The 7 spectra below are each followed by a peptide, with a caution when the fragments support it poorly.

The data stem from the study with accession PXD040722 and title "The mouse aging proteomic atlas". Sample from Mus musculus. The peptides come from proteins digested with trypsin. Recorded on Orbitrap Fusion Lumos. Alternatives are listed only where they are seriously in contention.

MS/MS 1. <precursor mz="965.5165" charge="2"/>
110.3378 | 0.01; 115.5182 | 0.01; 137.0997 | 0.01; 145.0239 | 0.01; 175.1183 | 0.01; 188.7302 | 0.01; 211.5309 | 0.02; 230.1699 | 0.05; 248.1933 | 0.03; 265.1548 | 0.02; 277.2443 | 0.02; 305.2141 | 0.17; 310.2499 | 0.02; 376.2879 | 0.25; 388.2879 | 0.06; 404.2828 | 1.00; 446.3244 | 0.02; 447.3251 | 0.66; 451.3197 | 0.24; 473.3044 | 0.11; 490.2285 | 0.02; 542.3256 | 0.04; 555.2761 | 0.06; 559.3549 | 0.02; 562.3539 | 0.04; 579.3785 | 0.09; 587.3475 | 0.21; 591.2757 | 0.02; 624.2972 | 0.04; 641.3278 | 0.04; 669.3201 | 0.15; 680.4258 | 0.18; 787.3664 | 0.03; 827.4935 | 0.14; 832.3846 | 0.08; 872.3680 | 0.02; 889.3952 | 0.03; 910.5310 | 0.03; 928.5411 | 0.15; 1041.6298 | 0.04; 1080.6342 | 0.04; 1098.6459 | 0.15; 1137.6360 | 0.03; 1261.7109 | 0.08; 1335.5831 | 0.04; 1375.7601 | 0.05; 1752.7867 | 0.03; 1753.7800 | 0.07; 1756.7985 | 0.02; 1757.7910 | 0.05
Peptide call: [+304.2071]-VC[+47.9847]NYGLTFTQK[+304.2071]
Chance of being right: 40%
Other possibilities: -
Measured neutral mass: 1929.018 Da
Peaks accounted for: intact tag = 305.2141; a1 = 376.2879; b1 = 404.2828; y1 = 451.3197; b2 = 555.2761; y2-NH3 = 562.3539; y2 = 579.3785; a3 = 641.3278; b3 = 669.3201; y3 = 680.4258; y4 = 827.4935; b4 = 832.3846; y5-H2O = 910.5310; y5 = 928.5411; y6 = 1041.6298; y7-H2O = 1080.6342; y7 = 1098.6459; y8 = 1261.7109; y9 = 1375.7601

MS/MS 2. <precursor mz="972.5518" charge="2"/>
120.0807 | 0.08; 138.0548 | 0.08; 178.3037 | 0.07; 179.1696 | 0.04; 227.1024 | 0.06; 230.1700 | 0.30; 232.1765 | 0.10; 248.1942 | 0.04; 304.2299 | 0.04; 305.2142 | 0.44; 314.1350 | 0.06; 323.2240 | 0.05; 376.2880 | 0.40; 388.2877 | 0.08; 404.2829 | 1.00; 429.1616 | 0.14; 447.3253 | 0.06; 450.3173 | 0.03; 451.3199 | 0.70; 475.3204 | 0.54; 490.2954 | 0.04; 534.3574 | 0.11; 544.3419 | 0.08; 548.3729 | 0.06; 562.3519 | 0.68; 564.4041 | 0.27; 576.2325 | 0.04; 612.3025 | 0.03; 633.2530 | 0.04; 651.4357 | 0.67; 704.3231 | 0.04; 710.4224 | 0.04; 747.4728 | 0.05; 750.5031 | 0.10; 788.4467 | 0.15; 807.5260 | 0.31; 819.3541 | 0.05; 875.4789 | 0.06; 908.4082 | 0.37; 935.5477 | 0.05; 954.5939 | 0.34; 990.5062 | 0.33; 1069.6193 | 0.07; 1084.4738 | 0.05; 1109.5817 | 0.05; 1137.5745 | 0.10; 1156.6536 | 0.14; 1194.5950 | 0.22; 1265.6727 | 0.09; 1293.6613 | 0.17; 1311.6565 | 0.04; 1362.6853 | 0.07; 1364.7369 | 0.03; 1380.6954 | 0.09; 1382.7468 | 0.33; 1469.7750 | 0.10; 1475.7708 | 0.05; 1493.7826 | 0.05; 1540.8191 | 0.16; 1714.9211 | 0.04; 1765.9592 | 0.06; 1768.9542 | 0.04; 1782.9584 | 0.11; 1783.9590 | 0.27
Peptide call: [+304.2071]-VASPESDFGVSLK[+304.2071]
Chance of being right: 99%
Other possibilities: -
Intensity explained: 79%
Protein: AHNAK nucleoprotein (Ahnak, E9Q616)
Residues: 5323-5335
Measured neutral mass: 1943.089 Da
Order taken from the database: P4-E5
Peaks accounted for: imm. F = 120.0807; internal PE = 227.1024; intact tag = 305.2142; internal SPE = 314.1350; a1 = 376.2880; b1 = 404.2829; internal PESD = 429.1616; a2 = 447.3253; y1 = 451.3199; b2 = 475.3204; a3 = 534.3574; b3-H2O = 544.3419; b3 = 562.3519; y2 = 564.4041; internal PESDF = 576.2325; internal PESDFG = 633.2530; y3 = 651.4357; y4 = 750.5031; b5 = 788.4467; y5 = 807.5260; b6 = 875.4789; y6 = 954.5939; b7 = 990.5062; y7 = 1069.6193; a8 = 1109.5817; b8 = 1137.5745; y8 = 1156.6536; b9 = 1194.5950; a10 = 1265.6727; b10 = 1293.6613; b11-H2O = 1362.6853; y10-H2O = 1364.7369; b11 = 1380.6954; y10 = 1382.7468; y11 = 1469.7750; b12-H2O = 1475.7708; b12 = 1493.7826; y12 = 1540.8191

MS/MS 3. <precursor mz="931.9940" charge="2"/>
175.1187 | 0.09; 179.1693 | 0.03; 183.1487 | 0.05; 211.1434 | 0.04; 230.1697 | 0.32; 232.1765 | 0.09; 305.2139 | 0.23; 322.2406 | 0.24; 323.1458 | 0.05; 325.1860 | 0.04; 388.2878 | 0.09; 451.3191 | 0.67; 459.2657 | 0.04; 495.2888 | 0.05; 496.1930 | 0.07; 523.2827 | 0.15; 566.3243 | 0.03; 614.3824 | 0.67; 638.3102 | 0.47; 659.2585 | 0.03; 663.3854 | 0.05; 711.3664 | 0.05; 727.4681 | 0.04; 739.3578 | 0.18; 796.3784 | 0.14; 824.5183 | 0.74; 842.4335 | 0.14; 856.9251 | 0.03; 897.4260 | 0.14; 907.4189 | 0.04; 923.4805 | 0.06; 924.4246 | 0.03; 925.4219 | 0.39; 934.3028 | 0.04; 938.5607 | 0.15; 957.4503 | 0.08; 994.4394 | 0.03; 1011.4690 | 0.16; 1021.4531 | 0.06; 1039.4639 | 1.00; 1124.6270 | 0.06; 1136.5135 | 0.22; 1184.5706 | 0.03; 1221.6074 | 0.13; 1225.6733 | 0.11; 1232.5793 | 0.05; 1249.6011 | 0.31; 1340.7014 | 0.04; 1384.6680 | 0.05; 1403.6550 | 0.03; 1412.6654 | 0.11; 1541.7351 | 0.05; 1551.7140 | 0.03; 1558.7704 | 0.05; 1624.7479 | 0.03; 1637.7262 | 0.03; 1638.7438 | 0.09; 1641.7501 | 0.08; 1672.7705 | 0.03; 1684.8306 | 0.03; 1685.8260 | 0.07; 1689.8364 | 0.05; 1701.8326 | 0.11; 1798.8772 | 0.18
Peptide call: [+304.2071]-W[+31.9898]DTGENPIYK[+304.2071]
Chance of being right: 90%
Other possibilities: -
Intensity explained: 73%
Protein: Integrin beta-1 (Itgb1, P09055)
Residues: 775-784
Measured neutral mass: 1861.973 Da
Order taken from the database: none
Peaks accounted for: internal PI-CO = 183.1487; internal PI = 211.1434; intact tag = 305.2139; internal NPI = 325.1860; y1 = 451.3191; a1 = 495.2888; b1 = 523.2827; y2 = 614.3824; b2 = 638.3102; a3 = 711.3664; y3 = 727.4681; b3 = 739.3578; b4 = 796.3784; y4 = 824.5183; a5 = 897.4260; b5-H2O = 907.4189; parent-NH3(2+) = 923.4805; b5 = 925.4219; y5 = 938.5607; a6 = 1011.4690; b6-H2O = 1021.4531; b6 = 1039.4639; y7 = 1124.6270; b7 = 1136.5135; a8 = 1221.6074; y8 = 1225.6733; b8-NH3 = 1232.5793; b8 = 1249.6011; y9 = 1340.7014; a9 = 1384.6680; b9 = 1412.6654

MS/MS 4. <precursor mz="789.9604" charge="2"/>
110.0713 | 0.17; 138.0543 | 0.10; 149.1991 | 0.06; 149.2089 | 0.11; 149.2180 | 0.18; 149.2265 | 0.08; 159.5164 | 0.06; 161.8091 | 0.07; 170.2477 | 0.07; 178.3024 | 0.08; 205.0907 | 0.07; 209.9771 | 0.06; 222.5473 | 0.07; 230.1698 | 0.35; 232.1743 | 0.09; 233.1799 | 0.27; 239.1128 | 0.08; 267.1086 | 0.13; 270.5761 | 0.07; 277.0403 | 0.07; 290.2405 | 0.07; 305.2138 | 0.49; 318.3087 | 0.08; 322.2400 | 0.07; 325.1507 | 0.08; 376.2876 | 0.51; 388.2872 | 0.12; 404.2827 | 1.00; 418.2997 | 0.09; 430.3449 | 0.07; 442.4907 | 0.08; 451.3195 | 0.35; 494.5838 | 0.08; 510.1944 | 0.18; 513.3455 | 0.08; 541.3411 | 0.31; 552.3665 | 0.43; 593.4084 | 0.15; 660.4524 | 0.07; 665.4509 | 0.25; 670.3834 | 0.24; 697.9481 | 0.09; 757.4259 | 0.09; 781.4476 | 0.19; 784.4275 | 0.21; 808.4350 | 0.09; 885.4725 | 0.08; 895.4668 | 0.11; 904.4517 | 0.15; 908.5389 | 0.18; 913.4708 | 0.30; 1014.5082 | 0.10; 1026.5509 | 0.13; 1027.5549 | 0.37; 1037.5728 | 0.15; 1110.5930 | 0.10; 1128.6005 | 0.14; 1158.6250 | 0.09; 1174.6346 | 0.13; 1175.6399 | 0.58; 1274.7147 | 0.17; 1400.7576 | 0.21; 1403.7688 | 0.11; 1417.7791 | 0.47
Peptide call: [+304.2071]-VHENEITK[+304.2071] via the M+1 peak
Chance of being right: 99%
Other possibilities: -
Intensity explained: 57%
Protein: Decorin (Dcn, P28654)
Residues: 152-159
Measured neutral mass: 1577.906 Da (M+1 peak)
Order taken from the database: none
Peaks accounted for: imm. H = 110.0713; internal HE-CO = 239.1128; internal HE = 267.1086; intact tag = 305.2138; a1 = 376.2876; b1 = 404.2827; y1 = 451.3195; internal HENE = 510.1944; a2 = 513.3455; b2 = 541.3411; y2 = 552.3665; y3 = 665.4509; b3 = 670.3834; b4 = 784.4275; a5 = 885.4725; b5-H2O = 895.4668; y5 = 908.5389; b5 = 913.4708; b6 = 1026.5509; b6 13C = 1027.5549; y6 = 1037.5728; y7 = 1174.6346; y7 13C = 1175.6399

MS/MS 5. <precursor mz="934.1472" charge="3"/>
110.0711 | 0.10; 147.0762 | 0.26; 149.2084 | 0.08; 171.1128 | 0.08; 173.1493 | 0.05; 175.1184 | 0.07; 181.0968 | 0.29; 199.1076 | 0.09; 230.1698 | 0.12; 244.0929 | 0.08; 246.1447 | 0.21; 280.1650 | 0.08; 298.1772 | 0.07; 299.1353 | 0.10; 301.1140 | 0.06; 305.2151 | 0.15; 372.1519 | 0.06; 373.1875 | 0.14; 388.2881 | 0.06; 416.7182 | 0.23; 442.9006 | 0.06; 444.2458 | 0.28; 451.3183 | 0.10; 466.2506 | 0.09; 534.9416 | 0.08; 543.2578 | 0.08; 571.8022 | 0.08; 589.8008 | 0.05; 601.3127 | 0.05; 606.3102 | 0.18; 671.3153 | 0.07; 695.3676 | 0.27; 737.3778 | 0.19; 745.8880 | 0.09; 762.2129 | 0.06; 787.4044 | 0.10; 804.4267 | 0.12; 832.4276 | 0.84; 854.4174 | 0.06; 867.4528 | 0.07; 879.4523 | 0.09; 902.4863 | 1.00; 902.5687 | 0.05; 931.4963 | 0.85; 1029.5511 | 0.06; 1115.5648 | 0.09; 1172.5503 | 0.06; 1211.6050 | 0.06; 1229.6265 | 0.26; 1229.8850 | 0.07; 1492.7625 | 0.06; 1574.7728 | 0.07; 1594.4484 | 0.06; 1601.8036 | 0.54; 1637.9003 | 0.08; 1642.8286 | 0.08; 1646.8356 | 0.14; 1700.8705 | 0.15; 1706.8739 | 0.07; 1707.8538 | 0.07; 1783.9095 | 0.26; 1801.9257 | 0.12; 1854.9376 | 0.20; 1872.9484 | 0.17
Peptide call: [+304.2071]-FGGEHVPNSPFQVTALAGDQPTVQ
Chance of being right: 99%
Other possibilities: -
Intensity explained: 67%
Protein: Filamin-A (Flna, Q8BTM8)
Residues: 1726-1749
Measured neutral mass: 2799.420 Da
Order taken from the database: F1-E4, P7-N8, P10-F11, L16-Q20, P21-T22
Peaks accounted for: imm. H = 110.0711; y1 = 147.0762; internal PT-CO = 171.1128; internal PT-H2O = 181.0968; internal PT = 199.1076; internal DQ = 244.0929; y2 = 246.1447; internal PTV-H2O = 280.1650; internal PTV = 298.1772; internal PNS = 299.1353; internal GDQ = 301.1140; intact tag = 305.2151; internal AGDQ = 372.1519; internal PFQ = 373.1875; b5(2+) = 416.7182; y4 = 444.2458; b6(2+) = 466.2506; internal PNSPF = 543.2578; b8(2+) = 571.8022; b9-H2O(2+) = 606.3102; internal PNSPFQ = 671.3153; b4 = 695.3676; b11(2+) = 737.3778; b5 = 832.4276; b6 = 931.4963; b9-H2O = 1211.6050; b9 = 1229.6265; b12 = 1601.8036; b13 = 1700.8705; b14-H2O = 1783.9095; b14 = 1801.9257; b15-H2O = 1854.9376; b15 = 1872.9484

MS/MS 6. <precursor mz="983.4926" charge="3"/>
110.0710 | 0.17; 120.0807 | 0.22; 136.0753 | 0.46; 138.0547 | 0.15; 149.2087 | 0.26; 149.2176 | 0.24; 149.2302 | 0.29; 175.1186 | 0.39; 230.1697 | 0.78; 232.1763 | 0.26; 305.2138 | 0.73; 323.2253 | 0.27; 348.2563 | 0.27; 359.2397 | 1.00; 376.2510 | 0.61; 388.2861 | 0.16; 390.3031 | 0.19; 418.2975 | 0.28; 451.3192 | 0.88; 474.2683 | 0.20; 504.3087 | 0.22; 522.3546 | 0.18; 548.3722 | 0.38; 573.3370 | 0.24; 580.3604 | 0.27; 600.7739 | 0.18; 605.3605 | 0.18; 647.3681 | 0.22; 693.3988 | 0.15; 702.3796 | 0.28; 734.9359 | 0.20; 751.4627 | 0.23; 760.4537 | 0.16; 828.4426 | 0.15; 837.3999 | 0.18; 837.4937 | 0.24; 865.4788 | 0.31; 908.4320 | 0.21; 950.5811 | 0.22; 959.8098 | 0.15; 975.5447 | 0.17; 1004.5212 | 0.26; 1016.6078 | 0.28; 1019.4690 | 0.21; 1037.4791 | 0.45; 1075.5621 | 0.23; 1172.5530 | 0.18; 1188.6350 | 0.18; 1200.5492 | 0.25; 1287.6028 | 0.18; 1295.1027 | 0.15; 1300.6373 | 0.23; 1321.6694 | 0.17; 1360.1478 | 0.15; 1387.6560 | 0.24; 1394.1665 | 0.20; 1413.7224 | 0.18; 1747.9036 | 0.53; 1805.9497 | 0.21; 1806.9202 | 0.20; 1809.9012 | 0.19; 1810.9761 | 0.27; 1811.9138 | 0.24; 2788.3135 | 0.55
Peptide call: [+304.2071]-AQTSSAESSFSFC[+45.9877]K[+304.2071]EEVDALR via the M+2 peak
Chance of being right: 90%
Other possibilities: -
Protein: Mitotic spindle assembly checkpoint protein MAD1 (Mad1l1, Q9WTX8)
Residues: 482-502
Measured neutral mass: 2947.456 Da (M+2 peak)
Peaks accounted for: imm. F = 120.0807; y1 = 175.1186; intact tag = 305.2138; a1 = 348.2563; y3 = 359.2397; b1 = 376.2510; y4 = 474.2683; b2 = 504.3087; y5 = 573.3370; b3 = 605.3605; y6 = 702.3796; b10 = 1300.6373; b11 = 1387.6560

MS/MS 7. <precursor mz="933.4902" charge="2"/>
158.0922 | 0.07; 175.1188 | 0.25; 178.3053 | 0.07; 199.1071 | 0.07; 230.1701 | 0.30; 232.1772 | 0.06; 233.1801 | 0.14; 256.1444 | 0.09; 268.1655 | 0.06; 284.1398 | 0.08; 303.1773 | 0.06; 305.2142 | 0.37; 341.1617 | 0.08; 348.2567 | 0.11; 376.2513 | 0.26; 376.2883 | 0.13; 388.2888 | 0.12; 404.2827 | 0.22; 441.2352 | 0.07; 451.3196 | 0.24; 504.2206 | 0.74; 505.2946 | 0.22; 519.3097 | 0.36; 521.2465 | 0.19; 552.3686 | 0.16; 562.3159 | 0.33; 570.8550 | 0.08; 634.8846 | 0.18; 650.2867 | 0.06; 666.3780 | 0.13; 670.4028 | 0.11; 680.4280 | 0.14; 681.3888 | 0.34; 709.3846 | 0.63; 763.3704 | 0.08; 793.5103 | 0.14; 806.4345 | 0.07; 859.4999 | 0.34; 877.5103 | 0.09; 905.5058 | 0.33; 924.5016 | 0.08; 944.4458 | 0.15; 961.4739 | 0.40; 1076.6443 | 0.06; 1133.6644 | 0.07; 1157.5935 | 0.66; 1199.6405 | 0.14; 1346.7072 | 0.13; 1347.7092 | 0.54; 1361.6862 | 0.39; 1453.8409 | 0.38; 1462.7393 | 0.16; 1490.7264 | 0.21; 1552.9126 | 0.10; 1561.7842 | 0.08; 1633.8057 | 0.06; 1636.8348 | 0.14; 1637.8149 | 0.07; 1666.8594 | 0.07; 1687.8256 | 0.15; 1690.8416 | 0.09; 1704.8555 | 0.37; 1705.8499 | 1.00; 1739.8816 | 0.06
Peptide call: [+304.2071]-AEGFPVPTIEW[+31.9898]QR
Chance of being right: 90%
Other possibilities: -
Intensity explained: 47%
Protein: Papilin (Papln, Q9EPX2)
Residues: 1067-1079
Measured neutral mass: 1864.966 Da
Order taken from the database: P7-T8
Peaks accounted for: y1-NH3 = 158.0922; y1 = 175.1188; internal PT = 199.1071; y2 = 303.1773; intact tag = 305.2142; a1 = 348.2567; b1 = 376.2513; internal PTIE = 441.2352; y3-NH3 = 504.2206; b2 = 505.2946; y3 = 521.2465; b3 = 562.3159; y4 = 650.2867; a4 = 681.3888; b4 = 709.3846; y5 = 763.3704; b5 = 806.4345; a6 = 877.5103; b6 = 905.5058; y7-NH3 = 944.4458; y7 = 961.4739; y9 = 1157.5935; y11 = 1361.6862; y12 = 1490.7264